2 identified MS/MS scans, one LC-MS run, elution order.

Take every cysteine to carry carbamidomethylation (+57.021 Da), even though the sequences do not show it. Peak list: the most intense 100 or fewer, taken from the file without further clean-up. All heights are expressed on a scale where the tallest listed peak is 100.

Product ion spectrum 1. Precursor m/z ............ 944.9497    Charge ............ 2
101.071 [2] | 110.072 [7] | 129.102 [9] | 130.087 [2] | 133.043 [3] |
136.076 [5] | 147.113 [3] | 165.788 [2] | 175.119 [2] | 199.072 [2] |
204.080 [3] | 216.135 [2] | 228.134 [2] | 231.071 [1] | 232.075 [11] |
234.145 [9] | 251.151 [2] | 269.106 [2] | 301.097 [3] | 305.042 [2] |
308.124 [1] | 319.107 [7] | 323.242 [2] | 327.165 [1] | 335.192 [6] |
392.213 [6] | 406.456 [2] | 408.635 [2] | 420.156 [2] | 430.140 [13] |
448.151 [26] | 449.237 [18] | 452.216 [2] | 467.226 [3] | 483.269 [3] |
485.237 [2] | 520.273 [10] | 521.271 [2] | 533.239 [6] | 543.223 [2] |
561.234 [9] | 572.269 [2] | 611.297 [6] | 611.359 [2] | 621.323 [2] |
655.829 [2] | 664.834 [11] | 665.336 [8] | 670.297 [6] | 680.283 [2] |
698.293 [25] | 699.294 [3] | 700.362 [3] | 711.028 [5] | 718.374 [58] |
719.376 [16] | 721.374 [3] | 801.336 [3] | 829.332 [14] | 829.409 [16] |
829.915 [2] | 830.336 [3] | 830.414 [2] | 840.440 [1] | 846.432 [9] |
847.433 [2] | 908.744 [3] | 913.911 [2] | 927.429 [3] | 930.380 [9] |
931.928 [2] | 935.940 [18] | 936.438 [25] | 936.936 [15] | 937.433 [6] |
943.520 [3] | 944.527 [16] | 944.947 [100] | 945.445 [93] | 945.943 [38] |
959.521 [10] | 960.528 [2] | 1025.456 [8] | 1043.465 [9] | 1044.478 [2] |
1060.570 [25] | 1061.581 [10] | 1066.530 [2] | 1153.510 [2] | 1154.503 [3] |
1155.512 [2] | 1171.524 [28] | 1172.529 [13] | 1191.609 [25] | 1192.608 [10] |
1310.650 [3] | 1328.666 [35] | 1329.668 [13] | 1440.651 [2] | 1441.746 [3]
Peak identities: 147.113 -> y1 +K, 234.145 -> y2 +S, 335.192 -> y3 +T, 392.213 -> y4 +G, 449.237 -> y5 +G, 520.273 -> y6 +A, 621.323 -> y7 +T, 718.374 -> y8 +P, 846.432 -> y9 +Q, 959.521 -> y10 +L, 1060.570 -> y11 +T, 1191.609 -> y12 +M, 1328.666 -> y13 +H, 664.834 -> y13²⁺, 1441.746 -> y14 +I, 721.374 -> y14²⁺, 829.409 -> y16²⁺ +SE, 232.075 -> b2 +CA, 319.107 -> b3 +S, 448.151 -> b4 +E, 561.234 -> b5 +I, 698.293 -> b6 +H, 829.332 -> b7 +M, 930.380 -> b8 +T, 1043.465 -> b9 +L, 1171.524 -> b10 +Q, 1440.651 -> b13 +PTA, 129.102 -> y1-H2O, 130.087 -> y1-NH3, 216.135 -> y2-H2O, 700.362 -> y8-H2O, 1310.650 -> y13-H2O, 655.829 -> y13-H2O²⁺, 301.097 -> b3-H2O, 430.140 -> b4-H2O, 543.223 -> b5-H2O, 680.283 -> b6-H2O, 1025.456 -> b9-H2O, 1153.510 -> b10-H2O, 1154.503 -> b10-NH3, 133.043 -> a1, 204.080 -> a2, 420.156 -> a4, 533.239 -> a5, 670.297 -> a6, 801.336 -> a7, 935.940 -> precursor-H2O²⁺, 936.438 -> precursor-NH3²⁺, 944.947 -> precursor²⁺, 251.151 -> int. IH, 269.106 -> int. HM, 327.165 -> int. QPT, 467.226 -> int. SEIH, 485.237 -> int. PTAGGT, 101.071 -> Q immonium, 110.072 -> H immonium, 521.271 -> y6 isotope, 665.336 -> y13²⁺ isotope, 699.294 -> b6 isotope, 719.376 -> y8 isotope, 829.915 -> y16²⁺ isotope, 830.336 -> b7 isotope, 830.414 -> y16²⁺ 2nd isotope, 847.433 -> y9 isotope, 936.936 -> precursor-NH3²⁺ isotope, 937.433 -> precursor-NH3²⁺ 2nd isotope, 945.445 -> precursor²⁺ isotope, 945.943 -> precursor²⁺ 2nd isotope, 960.528 -> y10 isotope, 1061.581 -> y11 isotope, 1155.512 -> b10-NH3 isotope, 1172.529 -> b10 isotope, 1192.608 -> y12 isotope, 1329.668 -> y13 isotope
Best candidate: CASEIHMTLQPTAGGTSK
Probability correct: 99%
Close rivals: none
Mods: only the fixed ones
Elemental formula: C77H129N23O28S2
Monoisotopic mass: 1887.8819 Da
Protein match: Nesprin-2 (SYNE2, Q8WXH0)
Residues: 1032-1049
Observed mass: 1887.885 Da

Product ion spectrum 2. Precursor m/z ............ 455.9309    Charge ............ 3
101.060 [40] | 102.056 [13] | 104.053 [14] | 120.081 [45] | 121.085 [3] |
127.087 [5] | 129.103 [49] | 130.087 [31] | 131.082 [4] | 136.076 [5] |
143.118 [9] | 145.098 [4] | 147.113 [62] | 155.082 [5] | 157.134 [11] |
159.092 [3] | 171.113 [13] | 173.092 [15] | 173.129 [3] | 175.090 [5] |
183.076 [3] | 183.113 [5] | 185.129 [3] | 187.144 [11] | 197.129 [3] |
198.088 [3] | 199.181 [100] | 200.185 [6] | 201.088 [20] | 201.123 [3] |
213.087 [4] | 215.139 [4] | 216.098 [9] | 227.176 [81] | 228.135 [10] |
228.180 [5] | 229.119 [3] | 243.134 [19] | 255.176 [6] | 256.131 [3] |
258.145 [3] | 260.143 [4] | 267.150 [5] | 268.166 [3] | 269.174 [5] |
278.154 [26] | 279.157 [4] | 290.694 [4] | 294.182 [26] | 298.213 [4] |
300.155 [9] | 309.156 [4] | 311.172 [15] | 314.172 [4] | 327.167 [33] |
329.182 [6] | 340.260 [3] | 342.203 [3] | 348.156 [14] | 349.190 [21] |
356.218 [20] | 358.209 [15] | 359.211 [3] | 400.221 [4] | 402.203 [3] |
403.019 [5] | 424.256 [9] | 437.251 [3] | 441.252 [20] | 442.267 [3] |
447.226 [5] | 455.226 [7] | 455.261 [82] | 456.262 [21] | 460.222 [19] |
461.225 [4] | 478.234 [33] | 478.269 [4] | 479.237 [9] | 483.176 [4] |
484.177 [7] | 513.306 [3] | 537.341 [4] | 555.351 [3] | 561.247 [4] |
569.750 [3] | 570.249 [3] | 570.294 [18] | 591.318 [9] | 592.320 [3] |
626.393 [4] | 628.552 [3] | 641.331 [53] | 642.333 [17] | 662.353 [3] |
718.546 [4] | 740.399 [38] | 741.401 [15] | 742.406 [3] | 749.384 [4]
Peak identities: 147.113 -> y1 +K, 294.182 -> y2 +F, 441.252 -> y3 +F, 570.294 -> y4 +E, 641.331 -> y5 +A, 740.399 -> y6 +V, 227.176 -> b2 +II, 340.260 -> b3 +L, 555.351 -> b5 +NT, 626.393 -> b6 +A, 129.103 -> y1-H2O, 130.087 -> y1-NH3, 537.341 -> b5-H2O, 199.181 -> a2, 143.118 -> int. AV-CO, 145.098 -> int. TA-CO, 155.082 -> int. TA-H2O, 171.113 -> int. AV, 173.092 -> int. TA, 183.076 -> int. AE-H2O, 198.088 -> int. NT-H2O, 201.088 -> int. AE, 216.098 -> int. NT, 228.135 -> int. LN, 300.155 -> int. VAE, 311.172 -> int. LNT-H2O, 329.182 -> int. LNT, 348.156 -> int. AEF, 400.221 -> int. LNTA, 442.267 -> int. ILNT, 447.226 -> int. VAEF, 102.056 -> E immonium, 120.081 -> F immonium, 121.085 -> F immonium isotope, 200.185 -> a2 isotope, 228.180 -> b2 isotope, 642.333 -> y5 isotope, 741.401 -> y6 isotope, 742.406 -> y6 2nd isotope
Best candidate: IILNTAVAEFFK
Probability correct: 99%
Close rivals: none
Mods: none
Elemental formula: C66H104N14O17
Monoisotopic mass: 1364.7704 Da
Protein match: CCR4-NOT transcription complex subunit 10 (CNOT10, Q9H9A5)
Residues: 63-74
Observed mass: 1364.771 Da

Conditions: The sample was taken from Homo sapiens. Cleaved with trypsin. Fragmentation was carried out by HCD.